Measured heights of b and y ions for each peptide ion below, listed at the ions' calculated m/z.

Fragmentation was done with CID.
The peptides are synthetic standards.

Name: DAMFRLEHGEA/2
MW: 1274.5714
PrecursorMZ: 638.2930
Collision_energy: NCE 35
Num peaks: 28
187.071 22 b2
219.098 3 y2
276.119 12 y3
311.144 3 b5(2+)
318.112 14 b3
328.156 4 y6(2+)
406.206 3 y7(2+)
413.178 125 y4
432.208 2 b7(2+)
465.180 10 b4
479.741 28 y8(2+)
500.737 255 b8(2+)
529.248 288 b9(2+)
542.221 21 y5
545.261 113 y9(2+)
580.779 410 y10(2+)
593.769 999 b10(2+)
621.281 79 b5
655.305 31 y6
734.365 55 b6
811.406 50 y7
863.408 306 b7
958.474 75 y8
1000.467 121 b8
1057.488 27 b9
1089.515 29 y9
1160.552 1 y10
1186.531 1 b10

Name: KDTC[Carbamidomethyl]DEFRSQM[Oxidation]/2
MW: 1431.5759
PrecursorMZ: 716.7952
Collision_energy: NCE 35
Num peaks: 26
244.129 119 b2
294.112 26 y2
345.177 33 b3
375.142 2 b6(2+)
381.144 68 y3
448.676 3 b7(2+)
464.695 2 y7(2+)
505.208 32 b4
526.727 57 b8(2+)
537.245 226 y4
544.710 37 y8(2+)
570.243 79 b9(2+)
595.234 56 y9(2+)
620.234 999 b5
634.272 853 b10(2+)
652.748 60 y10(2+)
749.277 452 b6
813.356 927 y6
896.345 119 b7
928.383 302 y7
1052.447 214 b8
1088.414 207 y8
1139.479 84 b9
1189.461 533 y9
1267.537 74 b10
1304.488 619 y10

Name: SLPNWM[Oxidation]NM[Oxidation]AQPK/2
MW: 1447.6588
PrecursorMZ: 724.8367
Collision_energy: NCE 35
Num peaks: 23
244.166 24 y2
298.176 1 b3
352.673 1 y6(2+)
372.224 4 y3
412.219 1 b4
443.261 5 y4
519.231 1 y8(2+)
576.252 1 y9(2+)
590.297 5 y5
598.298 11 b5
624.779 999 y10(2+)
681.321 3 y11(2+)
704.340 16 y6
745.334 6 b6
851.375 12 y7
859.377 5 b7
1006.412 6 b8
1037.454 11 y8
1077.449 6 b9
1151.497 3 y9
1205.508 78 b10
1248.550 13 y10
1302.561 1 b11

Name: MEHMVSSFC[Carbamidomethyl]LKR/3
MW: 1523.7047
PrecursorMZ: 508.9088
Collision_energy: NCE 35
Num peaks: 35
175.119 45 y1
199.578 8 b3(2+)
208.653 10 y3(2+)
261.090 99 b2
265.099 4 b4(2+)
288.668 40 y4(2+)
303.214 37 y2
314.633 19 b5(2+)
358.149 7 b6(2+)
362.202 89 y5(2+)
398.149 186 b3
401.665 16 b7(2+)
405.718 41 y6(2+)
416.298 130 y3
449.234 177 y7(2+)
475.199 20 b8(2+)
498.768 457 y8(2+)
529.190 68 b4
555.214 17 b9(2+)
564.289 573 y9(2+)
576.329 156 y4
628.258 70 b5
632.818 999 y10(2+)
675.804 23 b11(2+)
697.339 306 y11(2+)
715.290 24 b6
723.397 34 y5
802.322 28 b7
810.429 21 y6
897.461 53 y7
949.391 9 b8
996.530 51 y8
1109.421 3 b9
1127.570 3 y9
1222.505 8 b10

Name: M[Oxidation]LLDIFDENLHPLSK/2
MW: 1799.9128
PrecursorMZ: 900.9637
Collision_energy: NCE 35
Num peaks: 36
261.127 45 b2
347.229 44 y3
374.211 163 b3
444.282 999 y4
469.259 5 y8(2+)
489.238 327 b4
526.772 28 y9(2+)
581.341 216 y5
600.306 15 y10(2+)
602.322 186 b5
656.848 33 y11(2+)
679.326 38 b11(2+)
694.425 79 y6
714.362 80 y12(2+)
727.853 20 b12(2+)
749.390 88 b6
770.904 284 y13(2+)
784.395 46 b13(2+)
808.468 221 y7
827.446 47 y14(2+)
827.911 47 b14(2+)
864.417 195 b7
937.510 334 y8
993.460 52 b8
1052.537 427 y9
1107.503 59 b9
1199.605 911 y10
1220.587 180 b10
1312.690 340 y11
1357.646 950 b11
1427.717 375 y12
1454.698 12 b12
1540.801 137 y13
1567.782 78 b13
1653.885 1 y14
1654.815 35 b14

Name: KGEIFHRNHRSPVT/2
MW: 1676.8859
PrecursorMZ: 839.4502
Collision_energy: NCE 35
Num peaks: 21
315.166 16 b3
428.250 22 b4
552.294 98 y9(2+)
559.320 134 y5
575.319 100 b5
625.829 114 y10(2+)
638.344 559 b10(2+)
681.861 120 b11(2+)
682.371 878 y11(2+)
696.379 429 y6
712.378 158 b6
730.387 115 b12(2+)
746.892 208 y12(2+)
775.403 298 y13(2+)
779.921 999 b13(2+)
868.479 186 b7
966.523 26 y8
982.522 234 b8
1103.582 222 y9
1119.581 155 b9
1275.682 46 b10

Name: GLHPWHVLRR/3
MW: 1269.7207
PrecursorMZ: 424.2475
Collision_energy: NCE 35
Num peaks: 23
166.114 1 y2(2+)
171.113 13 b2
175.119 22 y1
203.116 2 b4(2+)
272.190 12 y4(2+)
308.172 129 b3
331.220 5 y2
340.719 22 y5(2+)
364.685 11 b6(2+)
405.224 60 b4
414.219 16 b7(2+)
433.759 19 y6(2+)
444.304 13 y3
482.285 999 y7(2+)
543.373 15 y4
548.812 19 b9(2+)
550.815 224 y8(2+)
591.304 5 b5
607.357 11 y9(2+)
680.431 2 y5
728.363 9 b6
866.511 1 y6
940.515 1 b8

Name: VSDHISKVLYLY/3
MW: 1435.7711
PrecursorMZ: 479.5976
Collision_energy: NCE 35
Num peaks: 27
182.081 280 y1
187.108 9 b2
220.100 1 b4(2+)
295.165 42 y2
302.135 2 b3
320.158 2 b6(2+)
384.206 7 b7(2+)
439.194 23 b4
458.229 62 y3
490.282 71 b9(2+)
499.800 9 y8(2+)
552.278 35 b5
568.329 6 y9(2+)
571.313 5 y4
571.814 216 b10(2+)
625.843 70 y10(2+)
628.356 999 b11(2+)
639.310 26 b6
669.359 216 y11(2+)
670.381 20 y5
767.405 7 b7
798.476 2 y6
866.473 7 b8
885.508 7 y7
979.557 12 b9
998.592 1 y8
1142.620 3 b10

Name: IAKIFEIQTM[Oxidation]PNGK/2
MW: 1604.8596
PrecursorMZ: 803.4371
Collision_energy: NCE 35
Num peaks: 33
313.223 95 b3
318.177 30 y3
396.189 21 y7(2+)
408.255 139 b7(2+)
415.230 529 y4
426.307 500 b4
472.284 64 b8(2+)
517.253 11 y9(2+)
522.808 36 b9(2+)
562.265 224 y5
573.376 276 b5
590.787 45 y10(2+)
596.326 18 b10(2+)
644.852 44 b11(2+)
647.329 136 y11(2+)
663.313 463 y6
701.874 58 b12(2+)
702.419 476 b6
711.376 494 y12(2+)
730.384 904 b13(2+)
746.895 247 y13(2+)
791.372 473 y7
815.503 281 b7
904.456 393 y8
943.561 257 b8
1033.498 413 y9
1044.609 197 b9
1180.567 999 y10
1191.644 439 b10
1288.697 9 b11
1293.651 358 y11
1402.740 64 b12
1459.761 242 b13

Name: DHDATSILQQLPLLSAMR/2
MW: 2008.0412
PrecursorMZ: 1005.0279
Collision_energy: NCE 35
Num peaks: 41
306.159 16 y2
368.120 35 b3
377.197 30 y3
439.157 46 b4
464.229 178 y4
491.235 2 b9(2+)
540.205 72 b5
555.265 3 b10(2+)
577.313 75 y5
627.237 47 b6
635.371 2 y11(2+)
660.333 10 b12(2+)
690.397 25 y6
735.429 12 y13(2+)
740.321 161 b7
773.417 6 b14(2+)
787.449 999 y7
816.933 1 b15(2+)
821.471 7 y15(2+)
852.452 5 b16(2+)
853.405 280 b8
878.985 11 y16(2+)
900.534 358 y8
917.972 4 b17(2+)
981.464 226 b9
1028.592 288 y9
1109.522 295 b10
1156.651 385 y10
1222.606 725 b11
1269.735 521 y11
1319.659 12 b12
1382.819 105 y12
1432.743 50 b13
1469.851 171 y13
1545.827 188 b14
1570.899 90 y14
1632.859 30 b15
1641.936 58 y15
1703.896 16 b16
1756.963 67 y16
1834.937 26 b17

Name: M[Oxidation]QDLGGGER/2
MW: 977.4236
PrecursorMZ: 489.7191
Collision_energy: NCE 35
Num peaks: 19
175.119 153 y1
238.117 6 y5(2+)
276.101 431 b2
294.659 15 y6(2+)
304.162 72 y2
352.172 82 y7(2+)
361.183 129 y3
391.128 421 b3
416.201 57 y8(2+)
418.204 390 y4
475.226 948 y5
504.212 261 b4
561.234 69 b5
588.310 673 y6
618.255 19 b6
675.277 19 b7
703.337 999 y7
804.319 114 b8
831.396 100 y8

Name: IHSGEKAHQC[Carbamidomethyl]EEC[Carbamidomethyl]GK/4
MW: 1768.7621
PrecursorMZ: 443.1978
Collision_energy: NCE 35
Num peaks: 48
147.113 7 y1
182.586 1 y3(2+)
198.106 1 b4(2+)
204.134 18 y2
218.119 2 b6(3+)
247.107 1 y4(2+)
251.150 130 b2
262.627 4 b5(2+)
287.484 10 b8(3+)
311.629 1 y5(2+)
326.674 2 b6(2+)
330.170 32 b9(3+)
338.182 18 b3
364.165 95 y3
383.514 15 b10(3+)
391.644 21 y6(2+)
395.204 6 b4
416.182 56 y10(3+)
426.528 50 b11(3+)
430.722 196 b8(2+)
455.673 98 y7(2+)
459.196 2 y11(3+)
469.542 47 b12(3+)
478.203 28 y12(3+)
493.208 102 y4
494.752 26 b9(2+)
507.214 358 y13(3+)
522.886 35 b13(3+)
524.203 41 y8(2+)
524.246 41 b5
541.893 20 b14(3+)
552.900 999 y14(3+)
559.721 79 y9(2+)
574.767 13 b10(2+)
622.250 68 y5
623.769 34 y10(2+)
639.288 12 b11(2+)
652.341 4 b6
688.290 3 y11(2+)
703.810 16 b12(2+)
716.801 23 y12(2+)
723.378 1 b7
760.317 26 y13(2+)
782.281 36 y6
812.336 1 b14(2+)
910.339 6 y7
1047.398 1 y8
1118.435 1 y9

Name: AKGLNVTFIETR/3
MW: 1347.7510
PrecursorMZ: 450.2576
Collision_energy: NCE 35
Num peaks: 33
129.084 21 b3(2+)
175.119 27 y1
185.626 3 b4(2+)
200.139 61 b2
203.108 12 y3(2+)
242.648 3 b5(2+)
257.161 3 b3
259.650 257 y4(2+)
276.167 185 y2
292.182 62 b6(2+)
333.184 712 y5(2+)
342.706 800 b7(2+)
370.245 31 b4
383.708 450 y6(2+)
405.209 781 y3
416.240 361 b8(2+)
433.243 66 y7(2+)
472.782 201 b9(2+)
484.288 45 b5
490.264 29 y8(2+)
518.293 859 y4
537.303 122 b10(2+)
546.806 4 y9(2+)
575.317 26 y10(2+)
583.356 326 b6
587.827 45 b11(2+)
639.364 5 y11(2+)
665.362 999 y5
684.404 352 b7
766.409 115 y6
831.472 204 b8
944.556 10 b9
979.521 1 y8

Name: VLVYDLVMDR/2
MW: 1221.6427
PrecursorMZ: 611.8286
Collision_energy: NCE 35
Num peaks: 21
175.119 12 y1
213.160 275 b2
290.146 107 y2
312.228 211 b3
317.173 5 y5(2+)
421.186 313 y3
456.218 79 y7(2+)
475.292 91 b4
505.752 196 y8(2+)
520.255 274 y4
562.294 199 y9(2+)
590.318 184 b5
633.339 134 y5
703.403 162 b6
748.366 331 y6
802.471 235 b7
911.429 897 y7
933.511 114 b8
1010.498 999 y8
1048.538 51 b9
1123.582 34 y9